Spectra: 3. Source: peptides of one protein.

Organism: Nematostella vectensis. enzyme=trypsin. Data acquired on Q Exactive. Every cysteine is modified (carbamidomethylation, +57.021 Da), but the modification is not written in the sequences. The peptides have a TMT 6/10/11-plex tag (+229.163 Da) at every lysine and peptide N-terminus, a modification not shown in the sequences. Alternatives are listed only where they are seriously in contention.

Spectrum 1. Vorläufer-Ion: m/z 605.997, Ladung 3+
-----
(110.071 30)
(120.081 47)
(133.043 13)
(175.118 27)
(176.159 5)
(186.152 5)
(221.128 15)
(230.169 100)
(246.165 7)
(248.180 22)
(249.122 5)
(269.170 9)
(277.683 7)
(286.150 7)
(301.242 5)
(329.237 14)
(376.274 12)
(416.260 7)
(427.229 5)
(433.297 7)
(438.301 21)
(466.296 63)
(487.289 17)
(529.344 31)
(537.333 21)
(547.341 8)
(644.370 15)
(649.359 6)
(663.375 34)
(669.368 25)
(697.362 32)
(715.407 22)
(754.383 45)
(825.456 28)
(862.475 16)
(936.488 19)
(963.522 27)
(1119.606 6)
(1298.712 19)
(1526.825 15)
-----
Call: VHACGVTFADLLQR
Match probability: 99%
Marked peaks:
230.169 cleaved tag
466.296 b2
120.081 imm. F
754.383 b5
697.362 b4
529.344 y4
110.071 imm. H
963.522 y8
175.118 y1
669.368 a4
715.407 y6
438.301 a2
537.333 b3
936.488 b7-H2O
862.475 y7
221.128 internal TF-CO
644.370 y5
329.237 b1
133.043 imm. C(cam)
269.170 b3^2+
286.150 y2-NH3
416.260 y3
1119.606 y10
301.242 a1
427.229 b6^2+
249.122 internal TF

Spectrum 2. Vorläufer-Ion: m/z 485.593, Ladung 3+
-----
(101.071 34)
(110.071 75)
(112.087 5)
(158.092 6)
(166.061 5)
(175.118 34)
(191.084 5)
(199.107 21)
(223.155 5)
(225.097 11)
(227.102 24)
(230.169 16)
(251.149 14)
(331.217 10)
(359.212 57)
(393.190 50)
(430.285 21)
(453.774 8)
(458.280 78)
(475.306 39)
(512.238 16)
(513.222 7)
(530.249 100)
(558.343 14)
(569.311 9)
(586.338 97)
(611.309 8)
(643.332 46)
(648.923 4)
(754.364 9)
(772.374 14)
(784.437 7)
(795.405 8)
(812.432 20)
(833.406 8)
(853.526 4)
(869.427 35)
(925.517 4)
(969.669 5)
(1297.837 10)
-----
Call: EVQPELHSMR
Match probability: 99%
Marked peaks:
530.249 y4
586.338 b3
458.280 b2
110.071 imm. H
359.212 b1
393.190 y3
643.332 y5
869.427 y7
175.118 y1
101.071 imm. Q
227.102 internal PE
430.285 a2
199.107 internal PE-CO
812.432 b5
230.169 cleaved tag
512.238 y4-H2O
772.374 y6
251.149 internal LH
558.343 a3
225.097 internal HS
331.217 a1
754.364 y6-H2O
569.311 b3-NH3
795.405 b5-NH3
513.222 y4-NH3
784.437 a5
158.092 y1-NH3
112.087 imm. R-NH3
223.155 internal LH-CO
925.517 b6

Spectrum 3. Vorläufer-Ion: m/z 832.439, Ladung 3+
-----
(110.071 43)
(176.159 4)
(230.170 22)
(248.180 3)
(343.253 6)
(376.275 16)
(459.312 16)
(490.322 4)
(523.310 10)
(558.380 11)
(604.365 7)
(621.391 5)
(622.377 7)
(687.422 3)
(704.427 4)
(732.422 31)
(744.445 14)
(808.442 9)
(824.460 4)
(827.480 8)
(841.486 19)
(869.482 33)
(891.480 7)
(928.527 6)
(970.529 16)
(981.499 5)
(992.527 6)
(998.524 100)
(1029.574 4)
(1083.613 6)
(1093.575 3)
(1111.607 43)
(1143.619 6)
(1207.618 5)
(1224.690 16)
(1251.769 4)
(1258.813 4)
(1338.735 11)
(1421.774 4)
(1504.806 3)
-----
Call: LFNQHELLNTTM[+15.9949]GEVM[+15.9949]K
Match probability: 99%
Marked peaks:
998.524 b6
1111.607 b7
110.071 imm. H
869.482 b5
732.422 b4
230.170 cleaved tag
841.486 a5
970.529 a6
459.312 y2-CH4SO
1224.690 b8
376.275 y1
744.445 y5-CH4SO
558.380 y3-CH4SO
1338.735 b9
523.310 y2
808.442 y5
622.377 y3
891.480 y6-CH4SO
604.365 b3
1083.613 a7
343.253 b1
992.527 y7-CH4SO
981.499 b6-NH3
1207.618 y9-CH4SO
1421.774 b10-H2O
490.322 b2
704.427 a4
687.422 y4-CH4SO
1093.575 y8-CH4SO

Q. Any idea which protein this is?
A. Enoyl reductase (ER) domain-containing protein (NEMVEDRAFT_v1g86996, A7RMP3).

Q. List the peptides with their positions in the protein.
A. EVQPELHSMR (31-40), VHACGVTFADLLQR (72-85), LFNQHELLNTTMGEVMK (327-343).

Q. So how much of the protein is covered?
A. Coverage: 41 of 388 residues, 11%.